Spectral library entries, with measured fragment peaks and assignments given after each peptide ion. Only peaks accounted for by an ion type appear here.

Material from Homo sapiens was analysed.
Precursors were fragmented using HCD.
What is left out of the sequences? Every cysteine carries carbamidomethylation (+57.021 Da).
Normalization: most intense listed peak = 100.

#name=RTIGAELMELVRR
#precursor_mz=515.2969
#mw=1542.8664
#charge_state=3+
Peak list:
112.087; 13 (imm R-NH3)
157.108; 13 (y1-H2O)
175.119; 65 (y1)
215.139; 6 (internal TI)
261.090; 7 (internal ME)
272.190; 36 (y4++)
314.193; 6 (y2-NH3)
402.231; 13 (y6++)
413.262; 14 (y3-NH3)
428.261; 6 (b4)
430.290; 8 (y3)
458.772; 50 (y7++)
471.301; 6 (a5)
499.300; 22 (b5)
509.294; 32 (parent-H2O+++)
509.622; 82 (parent-NH3+++)
509.955; 88 (parent-NH3+++ 13C)
526.346; 21 (y4-NH3)
543.373; 12 (y4)
587.321; 16 (y10++)
600.347; 9 (a6)
611.318; 10 (b6-NH3)
628.340; 100 (b6)
643.864; 16 (y11++)
644.369; 18 (y11++ 13C)
655.388; 39 (y5-NH3)
672.414; 16 (y5)
685.383; 37 (b12++)
694.389; 55 (y12++)
713.428; 6 (a7)
724.399; 6 (b7-NH3)
741.424; 50 (b7)
786.428; 21 (y6-NH3)
803.450; 11 (y6)
872.465; 15 (b8)
1001.508; 17 (b9)
Confidence: 0.99

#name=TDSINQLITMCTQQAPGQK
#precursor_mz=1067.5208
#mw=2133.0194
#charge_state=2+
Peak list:
173.128; 4 (internal SI-CO)
201.123; 3 (internal SI)
217.081; 11 (b2)
243.108; 21 (internal NQ)
283.140; 10 (internal PGQ)
286.102; 14 (b3-H2O)
304.113; 21 (b3)
315.166; 4 (y3-NH3)
332.191; 10 (y3)
356.191; 20 (internal INQ)
399.186; 7 (b4-H2O)
411.234; 3 (y4-H2O)
429.245; 100 (y4)
500.282; 33 (y5)
531.239; 4 (b5)
611.314; 4 (y6-NH3)
628.339; 11 (y6)
641.288; 4 (b6-H2O)
642.272; 9 (b6-NH3)
659.297; 11 (b6)
754.373; 11 (b7-H2O)
755.354; 8 (b7-NH3)
772.379; 10 (b7)
857.447; 8 (y8)
1017.475; 19 (y9)
1148.518; 13 (y10)
1249.563; 48 (y11)
1362.641; 27 (y12)
1475.736; 12 (y13)
Confidence: 0.90

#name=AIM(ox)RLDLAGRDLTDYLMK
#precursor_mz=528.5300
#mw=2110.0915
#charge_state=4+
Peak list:
104.053; 17 (imm M)
129.102; 20 (y1-H2O)
130.086; 12 (y1-NH3)
136.076; 23 (imm Y)
147.113; 31 (y1)
157.134; 90 (a2)
185.128; 16 (b2)
277.155; 5 (internal YL)
278.153; 28 (y2)
532.255; 12 (internal M(ox)RLD)
554.306; 12 (y4)
593.991; 7 (y15+++)
606.312; 10 (y10++)
641.831; 22 (y11++)
642.998; 100 (y16+++)
652.382; 5 (b6-CH4SO)
680.693; 38 (y17+++)
698.368; 19 (y12++)
716.380; 9 (b6)
755.889; 5 (y13++)
779.406; 19 (b14++)
812.431; 8 (y14++)
Confidence: 0.99